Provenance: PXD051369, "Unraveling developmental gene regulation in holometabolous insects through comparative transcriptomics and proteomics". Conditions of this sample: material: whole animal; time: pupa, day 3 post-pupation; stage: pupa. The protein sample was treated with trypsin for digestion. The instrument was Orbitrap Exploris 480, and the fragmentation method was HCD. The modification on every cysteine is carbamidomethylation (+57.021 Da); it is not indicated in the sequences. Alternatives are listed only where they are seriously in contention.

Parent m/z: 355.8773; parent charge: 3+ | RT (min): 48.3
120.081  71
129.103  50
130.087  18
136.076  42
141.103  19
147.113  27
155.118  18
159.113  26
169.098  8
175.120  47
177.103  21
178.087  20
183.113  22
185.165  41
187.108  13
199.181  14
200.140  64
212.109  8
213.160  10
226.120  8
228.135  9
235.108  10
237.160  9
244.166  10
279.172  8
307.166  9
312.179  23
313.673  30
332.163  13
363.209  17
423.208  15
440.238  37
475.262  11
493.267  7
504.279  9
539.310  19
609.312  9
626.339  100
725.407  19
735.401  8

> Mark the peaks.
[(175.120, "y1"), (312.179, "y2"), (440.238, "y3"), (539.310, "y4"), (626.339, "y5"), (313.673, "y5^2"), (725.407, "y6"), (363.209, "y6^2"), (228.135, "b2"), (423.208, "y3-NH3"), (212.109, "y3-NH3^2"), (609.312, "y5-NH3"), (200.140, "a2"), (159.113, "internal VS-CO"), (169.098, "internal VS-H2O"), (185.165, "internal LV-CO"), (187.108, "internal VS"), (213.160, "internal LV")]

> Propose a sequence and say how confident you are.
NLLVSVQHR
How sure: 99%